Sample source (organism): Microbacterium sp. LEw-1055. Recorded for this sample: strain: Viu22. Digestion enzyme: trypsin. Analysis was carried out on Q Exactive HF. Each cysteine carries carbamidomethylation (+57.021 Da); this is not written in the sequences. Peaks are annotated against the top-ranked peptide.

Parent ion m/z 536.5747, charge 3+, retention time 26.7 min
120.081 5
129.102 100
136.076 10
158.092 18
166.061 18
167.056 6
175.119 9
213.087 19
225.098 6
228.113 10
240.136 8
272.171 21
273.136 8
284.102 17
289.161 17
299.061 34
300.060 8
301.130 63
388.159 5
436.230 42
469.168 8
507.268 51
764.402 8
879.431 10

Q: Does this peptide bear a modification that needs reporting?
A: None.

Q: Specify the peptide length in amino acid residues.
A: It contains 14 residues.

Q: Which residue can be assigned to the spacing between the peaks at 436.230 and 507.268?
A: They sit 71.038 apart, and that matches alanine (A) (residue mass 71.037).

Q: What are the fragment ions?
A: 120.081 -> imm. F | 136.076 -> imm. Y | 158.092 -> y1-NH3 | 175.119 -> y1 | 213.087 -> internal DP | 225.098 -> internal HS | 273.136 -> a2 | 289.161 -> y3 | 301.130 -> b2 | 388.159 -> b3 | 436.230 -> y4 | 469.168 -> internal HSED | 507.268 -> y5 | 764.402 -> y7 | 879.431 -> y8

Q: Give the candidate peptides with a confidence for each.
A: YHSEDPDEKAFGGR
Match confidence: confident, 99%
Other possibilities: none in contention

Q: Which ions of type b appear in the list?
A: b2 and b3.

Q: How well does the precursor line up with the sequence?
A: From the calculated m/z, 536.5743, an error of +0.7 ppm follows.

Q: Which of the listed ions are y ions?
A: y1, y3, y4, y5, y7 and y8.

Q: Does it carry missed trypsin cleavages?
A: 1 missed, following K9.